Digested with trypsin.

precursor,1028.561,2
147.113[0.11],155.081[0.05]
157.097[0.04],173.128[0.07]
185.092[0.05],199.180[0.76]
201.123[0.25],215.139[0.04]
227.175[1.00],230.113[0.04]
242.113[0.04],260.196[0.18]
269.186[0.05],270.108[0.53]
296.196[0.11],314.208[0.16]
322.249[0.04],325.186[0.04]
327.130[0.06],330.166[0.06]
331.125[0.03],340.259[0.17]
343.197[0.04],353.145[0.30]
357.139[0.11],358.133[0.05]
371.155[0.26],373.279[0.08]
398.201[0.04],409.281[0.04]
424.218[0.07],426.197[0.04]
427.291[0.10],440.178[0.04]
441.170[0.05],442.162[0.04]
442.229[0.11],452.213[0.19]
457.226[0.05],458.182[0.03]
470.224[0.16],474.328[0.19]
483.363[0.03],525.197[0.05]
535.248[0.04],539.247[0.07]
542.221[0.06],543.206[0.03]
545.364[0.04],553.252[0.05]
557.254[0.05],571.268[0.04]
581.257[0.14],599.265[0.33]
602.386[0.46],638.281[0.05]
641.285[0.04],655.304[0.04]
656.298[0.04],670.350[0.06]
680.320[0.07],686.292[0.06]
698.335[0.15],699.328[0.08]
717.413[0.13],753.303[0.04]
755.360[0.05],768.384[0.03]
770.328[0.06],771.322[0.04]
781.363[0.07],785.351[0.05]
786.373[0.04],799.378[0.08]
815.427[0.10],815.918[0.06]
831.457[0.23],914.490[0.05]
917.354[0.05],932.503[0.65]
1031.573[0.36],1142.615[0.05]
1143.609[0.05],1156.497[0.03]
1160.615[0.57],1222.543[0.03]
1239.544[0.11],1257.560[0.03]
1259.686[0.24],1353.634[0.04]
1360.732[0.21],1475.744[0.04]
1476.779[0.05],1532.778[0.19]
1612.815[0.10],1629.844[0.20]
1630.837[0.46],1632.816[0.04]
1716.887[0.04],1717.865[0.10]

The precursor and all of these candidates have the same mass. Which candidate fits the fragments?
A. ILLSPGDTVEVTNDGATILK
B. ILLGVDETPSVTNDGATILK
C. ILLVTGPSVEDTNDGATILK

Answer: A, ILLSPGDTVEVTNDGATILK.

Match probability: 0.99
Explained peaks: y1 at 147.11, int. PG at 155.08, int. SP-CO at 157.10, int. LS-CO at 173.13, int. SP at 185.09, a2 at 199.18, int. LS at 201.12, int. TI at 215.14, b2 at 227.18, int. GAT at 230.11, int. SPG at 242.11, y2 at 260.20, int. PGD at 270.11, int. LLS-H2O at 296.20, int. LLS at 314.21, b3-H2O at 322.25, int. TVE at 330.17, int. TND at 331.13, b3 at 340.26, int. GATI at 343.20, int. SPGD at 357.14, int. NDGA at 358.13, int. PGDT at 371.16, y3 at 373.28, b4-H2O at 409.28, b4 at 427.29, int. PGDTV at 470.22, y4 at 474.33, y5 at 545.36, int. PGDTVE at 599.27, y6 at 602.39, y7 at 717.41, y16++ at 815.43, y8 at 831.46, y9-H2O at 914.49, y9 at 932.50, y10 at 1031.57, y11 at 1160.62, y12 at 1259.69, y13 at 1360.73, y14 at 1475.74, y15 at 1532.78, y16-NH3 at 1612.82, y16 at 1629.84